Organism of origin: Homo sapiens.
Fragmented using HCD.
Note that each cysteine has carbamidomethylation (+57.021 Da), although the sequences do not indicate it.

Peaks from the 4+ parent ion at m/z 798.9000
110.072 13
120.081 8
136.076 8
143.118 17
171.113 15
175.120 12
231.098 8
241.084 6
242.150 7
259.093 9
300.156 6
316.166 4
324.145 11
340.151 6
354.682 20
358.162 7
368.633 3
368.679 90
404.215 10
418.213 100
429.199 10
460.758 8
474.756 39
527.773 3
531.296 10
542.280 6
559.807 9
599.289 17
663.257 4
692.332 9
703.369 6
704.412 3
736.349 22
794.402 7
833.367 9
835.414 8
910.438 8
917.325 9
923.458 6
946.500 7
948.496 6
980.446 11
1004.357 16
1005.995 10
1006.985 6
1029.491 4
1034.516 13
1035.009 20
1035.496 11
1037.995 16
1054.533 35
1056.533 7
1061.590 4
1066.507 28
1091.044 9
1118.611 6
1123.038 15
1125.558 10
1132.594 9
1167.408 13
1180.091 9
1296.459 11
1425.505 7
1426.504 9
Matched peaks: 175.120: y1 +R | 704.412: y6 | 1132.594: y9 +WNQ | 910.438: y16 2+ | 1037.995: y19 2+ +PSA | 692.332: y19 3+ | 1066.507: y20 2+ +G | 1123.038: y21 2+ +I | 599.289: b6 | 736.349: b7 +H | 368.679: b7 2+ | 835.414: b8 +V | 418.213: b8 2+ | 948.496: b9 +I | 474.756: b9 2+ | 1061.590: b10 +I | 531.296: b10 2+ | 1118.611: b11 +G | 559.807: b11 2+ | 1005.995: y19-CH4SO 2+ | 1029.491: y19-NH3 2+ | 1091.044: y21-CH4SO 2+ | 794.402: parent-H2O 4+ | 143.118: internal-IG-CO | 171.113: internal-IG | 324.145: internal-HW | 110.072: immonium H
Putative IDs:
* RGDNVGHVIIGPSASGM(+15.99)GTTHWNQMLATLR | 0.90
Modifications: oxidation on M17 | Molecular formula: C135H218N44O42S2 | Calculated mass: 3191.5717 Da | Precursor error: -0.2 ppm | Explained intensity: 59% | Bond coverage: 10 of 29 | Source protein: Synaptotagmin-12 (SYT12, Q8IV01) | Precursor neutral mass: 3191.571 Da